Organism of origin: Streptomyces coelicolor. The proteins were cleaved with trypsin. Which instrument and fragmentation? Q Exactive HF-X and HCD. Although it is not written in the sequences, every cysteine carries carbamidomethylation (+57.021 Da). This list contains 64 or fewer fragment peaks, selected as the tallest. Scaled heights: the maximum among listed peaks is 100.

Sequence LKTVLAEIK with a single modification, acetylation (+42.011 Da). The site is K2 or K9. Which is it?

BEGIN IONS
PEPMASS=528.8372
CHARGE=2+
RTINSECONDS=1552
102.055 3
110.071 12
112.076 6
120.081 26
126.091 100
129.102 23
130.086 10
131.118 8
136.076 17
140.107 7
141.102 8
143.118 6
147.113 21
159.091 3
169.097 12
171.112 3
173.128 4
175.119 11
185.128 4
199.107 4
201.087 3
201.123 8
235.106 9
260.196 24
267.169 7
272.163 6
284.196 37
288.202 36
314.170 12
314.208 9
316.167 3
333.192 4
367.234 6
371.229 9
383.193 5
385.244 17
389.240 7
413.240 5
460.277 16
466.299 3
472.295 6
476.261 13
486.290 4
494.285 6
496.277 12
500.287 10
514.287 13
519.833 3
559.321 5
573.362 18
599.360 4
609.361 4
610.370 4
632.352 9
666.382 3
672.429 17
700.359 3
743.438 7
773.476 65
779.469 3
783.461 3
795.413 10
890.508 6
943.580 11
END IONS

The fragment evidence, y_2 at 260.196, b_2 at 284.196 and y_7 at 773.476, agrees with K2 but not with K9. The modified residue is K2: LK[+42.0106]TVLAEIK.

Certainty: firm, 99%
Explained peaks: 147.113 (y_1), 260.196 (y_2), 389.240 (y_3), 460.277 (y_4), 573.362 (y_5), 672.429 (y_6), 773.476 (y_7), 943.580 (y_8), 472.295 (y_8++), 284.196 (b_2), 385.244 (b_3), 129.102 (y_1-H2O), 130.086 (y_1-NH3), 371.229 (y_3-H2O), 267.169 (b_2-NH3), 367.234 (b_3-H2O), 466.299 (b_4-H2O), 779.469 (b_7-H2O), 519.833 (parent-H2O++), 314.170 (LAE internal), 314.208 (TVL internal), 413.240 (VLAE internal), 102.055 (imm. E), 126.091 (imm. K(ac)-NH3), 143.118 (imm. K(ac))